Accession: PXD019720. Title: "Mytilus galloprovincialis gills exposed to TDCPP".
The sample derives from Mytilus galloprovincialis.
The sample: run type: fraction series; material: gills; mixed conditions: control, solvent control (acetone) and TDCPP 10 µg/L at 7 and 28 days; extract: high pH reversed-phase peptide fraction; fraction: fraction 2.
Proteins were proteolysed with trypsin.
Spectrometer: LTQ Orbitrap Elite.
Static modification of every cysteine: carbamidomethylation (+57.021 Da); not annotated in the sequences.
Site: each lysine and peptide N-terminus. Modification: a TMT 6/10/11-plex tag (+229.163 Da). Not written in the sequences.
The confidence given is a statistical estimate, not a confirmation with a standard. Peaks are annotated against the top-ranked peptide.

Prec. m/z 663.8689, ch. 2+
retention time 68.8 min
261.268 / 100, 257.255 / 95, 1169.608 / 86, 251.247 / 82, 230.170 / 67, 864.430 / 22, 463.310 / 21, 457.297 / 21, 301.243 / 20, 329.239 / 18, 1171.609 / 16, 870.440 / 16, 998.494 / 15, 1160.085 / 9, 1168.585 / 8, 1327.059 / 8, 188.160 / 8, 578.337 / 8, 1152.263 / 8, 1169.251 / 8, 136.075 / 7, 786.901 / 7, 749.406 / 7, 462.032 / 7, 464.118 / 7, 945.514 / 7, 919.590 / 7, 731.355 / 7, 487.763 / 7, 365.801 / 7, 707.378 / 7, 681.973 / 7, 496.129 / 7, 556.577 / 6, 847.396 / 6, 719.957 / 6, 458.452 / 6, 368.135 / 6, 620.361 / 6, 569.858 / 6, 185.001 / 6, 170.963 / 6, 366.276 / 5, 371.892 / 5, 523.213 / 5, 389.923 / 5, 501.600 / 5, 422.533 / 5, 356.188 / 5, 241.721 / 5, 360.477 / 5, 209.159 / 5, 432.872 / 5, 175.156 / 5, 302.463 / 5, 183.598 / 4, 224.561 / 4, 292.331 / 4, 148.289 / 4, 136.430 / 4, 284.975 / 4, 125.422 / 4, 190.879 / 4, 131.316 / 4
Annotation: y2 +SK (463.31) | y3 +D (578.34) | y4 +E (707.38) | y5 +Y (870.44) | y6 +Q (998.49) | b1 +V (329.24) | b2 +Q (457.30) | b3 +Y (620.36) | b4 +E (749.41) | b5 +D (864.43) | a1 (301.24) | imm(Y) (136.08) | intact tag (230.17)
Putative peptide: VQYEDSK [very likely]
Share of listed intensity explained: 27% | Measured neutral mass: 1325.723 Da